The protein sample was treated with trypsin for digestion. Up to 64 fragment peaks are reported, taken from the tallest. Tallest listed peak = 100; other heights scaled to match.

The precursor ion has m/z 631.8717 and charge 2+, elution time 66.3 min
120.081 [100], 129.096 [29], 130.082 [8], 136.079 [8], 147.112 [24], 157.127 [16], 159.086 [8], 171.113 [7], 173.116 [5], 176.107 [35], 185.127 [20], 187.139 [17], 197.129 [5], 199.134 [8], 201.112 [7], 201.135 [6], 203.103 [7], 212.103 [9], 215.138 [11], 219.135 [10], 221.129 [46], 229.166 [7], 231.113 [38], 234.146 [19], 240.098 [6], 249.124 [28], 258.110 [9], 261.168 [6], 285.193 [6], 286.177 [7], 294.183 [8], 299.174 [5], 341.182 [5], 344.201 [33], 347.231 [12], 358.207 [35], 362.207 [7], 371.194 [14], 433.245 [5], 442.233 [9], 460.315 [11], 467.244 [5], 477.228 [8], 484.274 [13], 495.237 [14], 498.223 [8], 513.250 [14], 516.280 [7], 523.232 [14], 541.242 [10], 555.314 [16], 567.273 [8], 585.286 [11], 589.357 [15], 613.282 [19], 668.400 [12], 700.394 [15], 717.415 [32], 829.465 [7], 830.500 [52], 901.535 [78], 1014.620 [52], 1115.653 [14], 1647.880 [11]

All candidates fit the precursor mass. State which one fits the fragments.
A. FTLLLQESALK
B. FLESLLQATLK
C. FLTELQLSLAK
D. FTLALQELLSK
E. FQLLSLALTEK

The peptide is FTLALQELLSK (D). Looking at matched b and y ions, we get 6 for A, 3 for B, 4 for C, 12 for D and 2 for E.

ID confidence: very strong, 99%
Ions assigned: Imm-F at 120.081, y8 at 901.535, y9 at 1014.620, y7 at 830.500, a2 at 221.129, b2-H2O at 231.113, b3-H2O at 344.201, y6 at 717.415, b2 at 249.124, y1 at 147.112, int(LA) at 185.127, y2 at 234.146, y6-NH3 at 700.394, y5 at 589.357, int(LQE) at 371.194, int(LQEL) at 484.274, y3 at 347.231, y4 at 460.315, int(TL) at 215.138, int(ALQE) at 442.233, int(QE) at 258.110, y5-H2O++ at 286.177, b3 at 362.207, int(QE-H2O) at 240.098, int(TL-H2O) at 197.129, b4 at 433.245